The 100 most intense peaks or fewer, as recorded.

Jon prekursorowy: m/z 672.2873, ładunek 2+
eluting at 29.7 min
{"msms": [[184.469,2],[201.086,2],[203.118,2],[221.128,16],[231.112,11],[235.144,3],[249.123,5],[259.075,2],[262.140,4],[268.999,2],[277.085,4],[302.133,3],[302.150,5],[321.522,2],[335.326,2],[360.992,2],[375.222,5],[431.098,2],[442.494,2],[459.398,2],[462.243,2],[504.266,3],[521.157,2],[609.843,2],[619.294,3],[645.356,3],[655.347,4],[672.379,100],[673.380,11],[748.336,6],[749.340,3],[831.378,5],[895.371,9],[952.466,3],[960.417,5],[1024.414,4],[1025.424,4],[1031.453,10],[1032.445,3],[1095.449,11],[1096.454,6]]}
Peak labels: 201.086 (AE internal); 221.128 (a2); 231.112 (b2-H2O); 249.123 (b2); 259.075 (EM[Oxidation]-H2O internal); 262.140 (y2); 277.085 (EM[Oxidation] internal); 302.133 (TAE internal); 302.150 (b3-H2O); 375.222 (y3); 504.266 (y4); 521.157 (EM[Oxidation]ED internal); 619.294 (y5); 748.336 (y6); 749.340 (y6 iso1); 831.378 (y7-CH4SO); 895.371 (y7); 960.417 (y8-CH4SO); 1024.414 (y8); 1025.424 (y8 iso1); 1031.453 (y9-CH4SO); 1095.449 (y9); 1096.454 (y9 iso1)
Best match: FTAEM[Oxidation]EDELDK
Estimated confidence: almost certain
Calculated mass: 1342.5599 Da
Matched intensity: 45%
Backbone bonds with an ion: 8 of 10
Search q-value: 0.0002
Measured neutral mass: 1342.560 Da

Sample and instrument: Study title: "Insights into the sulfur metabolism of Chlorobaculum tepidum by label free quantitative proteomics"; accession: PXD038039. organism=Chlorobaculum tepidum TLS. The sample: material: extracellular sulfur globules; time: 40 hours post incubation. The proteins underwent trypsin digestion. The peptide ions were fragmented by HCD.